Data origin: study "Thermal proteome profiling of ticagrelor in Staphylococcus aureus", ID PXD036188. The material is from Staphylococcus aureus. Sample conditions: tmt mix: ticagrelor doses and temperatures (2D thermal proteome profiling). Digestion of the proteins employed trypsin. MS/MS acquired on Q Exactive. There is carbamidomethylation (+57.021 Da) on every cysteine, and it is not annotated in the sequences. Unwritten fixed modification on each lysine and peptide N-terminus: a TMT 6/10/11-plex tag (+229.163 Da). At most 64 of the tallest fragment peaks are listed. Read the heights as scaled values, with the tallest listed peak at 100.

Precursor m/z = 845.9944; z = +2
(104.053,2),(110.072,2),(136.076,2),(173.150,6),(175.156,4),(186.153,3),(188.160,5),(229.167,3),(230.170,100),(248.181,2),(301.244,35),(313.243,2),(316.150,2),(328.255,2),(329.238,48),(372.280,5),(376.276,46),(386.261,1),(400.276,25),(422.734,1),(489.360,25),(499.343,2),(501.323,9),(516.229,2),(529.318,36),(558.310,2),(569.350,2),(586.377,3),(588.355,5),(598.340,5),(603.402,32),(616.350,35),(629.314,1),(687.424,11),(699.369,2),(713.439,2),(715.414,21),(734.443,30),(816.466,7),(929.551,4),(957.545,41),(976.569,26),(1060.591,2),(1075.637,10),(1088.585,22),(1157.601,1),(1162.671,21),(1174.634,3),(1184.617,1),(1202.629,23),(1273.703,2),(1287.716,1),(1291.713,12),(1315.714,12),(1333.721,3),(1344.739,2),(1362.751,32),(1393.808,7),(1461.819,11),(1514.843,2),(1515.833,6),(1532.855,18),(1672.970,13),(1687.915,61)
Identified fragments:
y1: 376.276
y2: 489.360
y3: 603.402
y4: 734.443
y6: 976.569
y7: 1075.637
y8: 1162.671
y9: 1291.713
y10: 1362.751
b1: 329.238
b2: 400.276
b3: 529.318
b4: 616.350
b5: 715.414
b7: 957.545
b8: 1088.585
b9: 1202.629
b10: 1315.714
y3-NH3: 586.377
y9-H2O: 1273.703
y10-H2O: 1344.739
b4-H2O: 598.340
b9-H2O: 1184.617
a1: 301.244
a2: 372.280
a3: 501.323
a4: 588.355
a5: 687.424
a7: 929.551
a8: 1060.591
a9: 1174.634
a10: 1287.716
ESV internal: 316.150
imm(M): 104.053
tag ion: 230.170
Rank 1: VAESVELMNLK, 0.99
PTMs: only the fixed ones | Elemental formula: C69[13C]8H133N15[15N]2O22S | Explained intensity: 80% | Taxon: Staphylococcus aureus | Residues whose order the peaks leave open: E6-L7